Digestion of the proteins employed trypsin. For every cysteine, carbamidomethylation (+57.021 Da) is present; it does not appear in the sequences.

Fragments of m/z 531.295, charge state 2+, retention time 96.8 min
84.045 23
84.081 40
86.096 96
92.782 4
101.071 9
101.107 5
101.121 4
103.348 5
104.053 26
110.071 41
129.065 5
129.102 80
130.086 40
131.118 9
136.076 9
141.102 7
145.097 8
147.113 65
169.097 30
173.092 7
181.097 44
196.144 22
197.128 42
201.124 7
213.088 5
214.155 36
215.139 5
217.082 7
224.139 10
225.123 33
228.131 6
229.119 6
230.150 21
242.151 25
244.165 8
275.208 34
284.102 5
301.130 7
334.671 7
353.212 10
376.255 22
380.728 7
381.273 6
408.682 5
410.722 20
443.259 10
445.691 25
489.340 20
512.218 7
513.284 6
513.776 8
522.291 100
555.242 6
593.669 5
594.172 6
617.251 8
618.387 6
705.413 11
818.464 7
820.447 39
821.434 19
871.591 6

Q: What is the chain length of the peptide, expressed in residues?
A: A total of 9 residues.

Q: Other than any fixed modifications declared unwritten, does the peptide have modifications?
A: No reportable modification.

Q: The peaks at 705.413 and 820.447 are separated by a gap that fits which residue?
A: Taking the difference yields 115.034, in agreement with aspartate (D), residue mass 115.027.

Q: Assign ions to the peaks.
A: 147.113 is y1 | 275.208 is y2 | 376.255 is y3 | 489.340 is y4 | 618.387 is y5 | 705.413 is y6 | 353.212 is y6^2 | 820.447 is y7 | 410.722 is y7^2 | 242.151 is b2 | 129.102 is y1-H2O | 130.086 is y1-NH3 | 224.139 is b2-H2O | 225.123 is b2-NH3 | 555.242 is b5-H2O | 101.071 is a1 | 214.155 is a2 | 522.291 is p-H2O^2 | 197.128 is internal-IT-H2O | 201.124 is internal-LD-CO | 215.139 is internal-IT | 217.082 is internal-SE | 229.119 is internal-LD | 230.150 is internal-TK | 84.045 is imm. E-H2O | 84.081 is imm. K-NH3 | 86.096 is imm. L/I | 101.107 is imm. K

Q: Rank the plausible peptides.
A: QLDSEITKK (99%)

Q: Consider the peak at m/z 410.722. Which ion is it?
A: m/z 410.722 is assigned as y7^2, that is, the last 7 residues (DSEITKK), charge 2+.

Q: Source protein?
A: DNA ligase (ligA, O25336, Helicobacter pylori), residues 203 to 211.

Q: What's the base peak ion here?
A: The annotation at m/z 522.291 is p-H2O^2, which stands for the whole peptide after loss of water.